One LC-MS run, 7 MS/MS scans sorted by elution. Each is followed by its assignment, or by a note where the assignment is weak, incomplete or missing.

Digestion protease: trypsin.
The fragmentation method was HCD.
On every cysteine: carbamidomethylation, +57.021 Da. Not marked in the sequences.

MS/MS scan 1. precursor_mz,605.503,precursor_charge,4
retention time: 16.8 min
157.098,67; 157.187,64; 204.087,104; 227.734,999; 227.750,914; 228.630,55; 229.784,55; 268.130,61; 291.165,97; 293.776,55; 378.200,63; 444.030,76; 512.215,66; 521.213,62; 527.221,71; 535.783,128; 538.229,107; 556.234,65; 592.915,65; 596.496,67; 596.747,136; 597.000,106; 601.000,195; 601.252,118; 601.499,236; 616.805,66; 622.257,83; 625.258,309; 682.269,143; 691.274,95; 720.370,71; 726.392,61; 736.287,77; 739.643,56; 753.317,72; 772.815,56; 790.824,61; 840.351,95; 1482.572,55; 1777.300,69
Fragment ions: 625.258 = b6, 601.499 = parent-NH3++++ isotope, 601.000 = parent-H2O++++, 682.269 = b13-H2O++, 601.252 = parent-NH3++++, 538.229 = y5, 291.165 = y3, 691.274 = b13++, 840.351 = y8, 736.287 = y7-NH3, 753.317 = y7, 527.221 = b15+++, 157.098 = a2, 556.234 = b16+++, 378.200 = y4, 268.130 = b3-H2O, 790.824 = y15++
Leading candidate: SPTSDHVN[+0.9840]GHCTSPTSQSCSSGK (fair, 80%)

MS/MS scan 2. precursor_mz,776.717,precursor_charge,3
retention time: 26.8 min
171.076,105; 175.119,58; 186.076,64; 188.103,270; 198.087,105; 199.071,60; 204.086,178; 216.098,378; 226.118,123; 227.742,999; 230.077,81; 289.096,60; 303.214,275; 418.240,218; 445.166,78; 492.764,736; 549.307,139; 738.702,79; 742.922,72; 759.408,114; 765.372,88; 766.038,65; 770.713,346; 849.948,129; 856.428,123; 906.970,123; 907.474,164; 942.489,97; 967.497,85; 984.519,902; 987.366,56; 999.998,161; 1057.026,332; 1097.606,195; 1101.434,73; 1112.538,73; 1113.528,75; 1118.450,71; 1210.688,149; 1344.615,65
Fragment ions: 984.519 = y8, 492.764 = y8++, 216.098 = b2, 770.713 = parent-H2O+++, 1057.026 = y18++, 303.214 = y2, 188.103 = a2, 418.240 = y3, 1097.606 = y9, 907.474 = y15++ isotope, 999.998 = y17++, 1210.688 = y10, 549.307 = y9++, 849.948 = y14++, 226.118 = internal-PQ, 906.970 = y15++, 759.408 = y6, 198.087 = b2-H2O, 942.489 = y16++, 967.497 = y8-NH3, 230.077 = internal-ND, 738.702 = y19+++, 445.166 = b4, 1101.434 = b10-NH3, 1118.450 = b10, 1344.615 = b12, 199.071 = b2-NH3, 289.096 = internal-CQ, 987.366 = b9-H2O
Leading candidate: NTNDANSCQIIIPQNQVN[+0.9840]RK (good, 95%)

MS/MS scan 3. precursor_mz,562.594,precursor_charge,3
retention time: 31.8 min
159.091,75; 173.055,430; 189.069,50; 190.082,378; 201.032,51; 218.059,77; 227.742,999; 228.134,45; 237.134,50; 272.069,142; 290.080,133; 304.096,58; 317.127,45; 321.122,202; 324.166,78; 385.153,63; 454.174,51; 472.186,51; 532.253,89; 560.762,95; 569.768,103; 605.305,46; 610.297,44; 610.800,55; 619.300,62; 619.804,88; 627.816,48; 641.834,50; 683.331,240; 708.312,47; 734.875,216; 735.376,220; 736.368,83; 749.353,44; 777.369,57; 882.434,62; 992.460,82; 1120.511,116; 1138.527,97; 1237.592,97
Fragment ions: 173.055 = y2-NH3, 190.082 = y2, 683.331 = b13++, 321.122 = y3, 272.069 = b2-H2O, 290.080 = b2, 1120.511 = b11-H2O, 569.768 = b11++, 1237.592 = b12, 1138.527 = b11, 560.762 = b11-H2O++, 532.253 = b10-H2O++, 619.804 = b12++ isotope, 992.460 = b9-H2O, 324.166 = internal-SVH, 385.153 = b3-H2O, 619.300 = b12++, 304.096 = y3-NH3, 777.369 = b15++, 610.800 = b12-H2O++ isotope, 472.186 = b4-H2O, 189.069 = internal-MG, 237.134 = internal-VH, 708.312 = b6-H2O, 228.134 = internal-VQ, 317.127 = internal-QMG, 610.297 = b12-H2O++
Leading candidate: ECISVHVGQAGVQMGN (good, 90%)

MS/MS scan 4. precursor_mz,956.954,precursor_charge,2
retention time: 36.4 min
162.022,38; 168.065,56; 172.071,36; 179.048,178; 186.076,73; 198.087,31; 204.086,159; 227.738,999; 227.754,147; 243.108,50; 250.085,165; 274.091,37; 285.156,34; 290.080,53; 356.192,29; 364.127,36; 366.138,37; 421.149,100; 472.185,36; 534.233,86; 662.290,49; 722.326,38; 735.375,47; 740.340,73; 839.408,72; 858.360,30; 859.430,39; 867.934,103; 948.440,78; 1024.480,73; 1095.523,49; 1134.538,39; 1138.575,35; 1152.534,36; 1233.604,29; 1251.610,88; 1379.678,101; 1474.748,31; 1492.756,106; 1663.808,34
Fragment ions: 179.048 = y1, 250.085 = y2, 1492.756 = b14, 867.934 = b17++, 1379.678 = b13, 421.149 = y4, 1251.610 = b12, 534.233 = y5, 948.440 = parent-NH3++, 740.340 = b6, 1024.480 = b9, 839.408 = b7, 290.080 = b2, 243.108 = internal-GNA, 1095.523 = b10, 662.290 = y6, 1134.538 = b11-H2O, 722.326 = b6-H2O, 172.071 = internal-GN, 1152.534 = b11, 364.127 = y3, 472.185 = b4-H2O, 285.156 = internal-VGQ, 1663.808 = b16, 1474.748 = b14-H2O, 1233.604 = b12-H2O, 356.192 = internal-VGQA
Leading candidate: ECISIHVGQAGVQIGNAC (firm, 99%)

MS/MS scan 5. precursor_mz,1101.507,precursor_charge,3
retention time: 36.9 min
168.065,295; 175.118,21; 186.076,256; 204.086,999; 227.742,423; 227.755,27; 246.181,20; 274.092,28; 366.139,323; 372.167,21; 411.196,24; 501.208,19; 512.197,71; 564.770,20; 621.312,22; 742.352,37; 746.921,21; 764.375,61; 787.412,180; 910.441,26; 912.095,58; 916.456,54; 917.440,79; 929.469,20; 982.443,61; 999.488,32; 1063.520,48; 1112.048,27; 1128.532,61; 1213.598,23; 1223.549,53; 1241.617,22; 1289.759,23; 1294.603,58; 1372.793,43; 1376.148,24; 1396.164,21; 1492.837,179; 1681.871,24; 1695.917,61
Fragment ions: 1128.532 = b10, 742.352 = b6, 999.488 = b9, 910.441 = b8-H2O, 1241.617 = b11, 621.312 = b11++, 372.167 = b3, 175.118 = y1, 564.770 = b10++, 501.208 = b4
Leading candidate: AYHEQLSVAEITSSCFEPNSQM[+15.9949]VKCDPR at M+3 (tentative, 50%) or AYHEQLSVAEITSSCFEPNSQMVKCDP[+15.9949]R at M+3 (speculative, 20%) or AYHEQLSVAEITSSCFEP[+15.9949]NSQMVKCDPR at M+3 (speculative, 20%)

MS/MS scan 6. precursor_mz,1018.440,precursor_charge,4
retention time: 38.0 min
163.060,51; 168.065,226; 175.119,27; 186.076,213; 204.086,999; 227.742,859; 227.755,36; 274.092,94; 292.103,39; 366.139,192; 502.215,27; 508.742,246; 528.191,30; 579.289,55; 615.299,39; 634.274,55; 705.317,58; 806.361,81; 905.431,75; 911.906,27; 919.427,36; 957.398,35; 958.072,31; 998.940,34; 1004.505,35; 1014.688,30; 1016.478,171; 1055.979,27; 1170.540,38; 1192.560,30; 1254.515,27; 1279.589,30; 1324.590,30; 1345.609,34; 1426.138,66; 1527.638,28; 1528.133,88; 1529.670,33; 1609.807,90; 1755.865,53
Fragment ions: 508.742 = y9++, 1016.478 = y9, 1528.133 = b29++, 579.289 = y5, 919.427 = y8, 957.398 = b27+++, 1254.515 = b24++, 175.119 = y1
Leading candidate: DN[+0.9840]SGSHGSPTSGMLHGVFFSCNTEFNTGQPPQDSPYGR (speculative, 25%) or DNSGSHGSPTSGMLHGVFFSCN[+0.9840]TEFNTGQPPQDSPYGR (speculative, 20%)

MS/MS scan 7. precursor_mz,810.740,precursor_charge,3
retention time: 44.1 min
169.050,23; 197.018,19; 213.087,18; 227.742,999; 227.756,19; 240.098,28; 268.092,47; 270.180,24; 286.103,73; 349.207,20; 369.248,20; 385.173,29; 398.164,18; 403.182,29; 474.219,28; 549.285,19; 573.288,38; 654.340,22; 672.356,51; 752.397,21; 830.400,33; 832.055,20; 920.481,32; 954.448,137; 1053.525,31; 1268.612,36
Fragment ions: 954.448 = y8, 286.103 = b3-H2O, 672.356 = b7, 573.288 = b6, 1268.612 = y11, 830.400 = y14++, 1053.525 = y9, 385.173 = b4-H2O, 403.182 = b4, 474.219 = b5, 270.180 = internal-VAV, 654.340 = b7-H2O, 752.397 = y6, 369.248 = internal-VAVV, 349.207 = y3
Leading candidate: DSTVAVVVYDITNVN[+0.9840]SFQQTTK (good, 85%)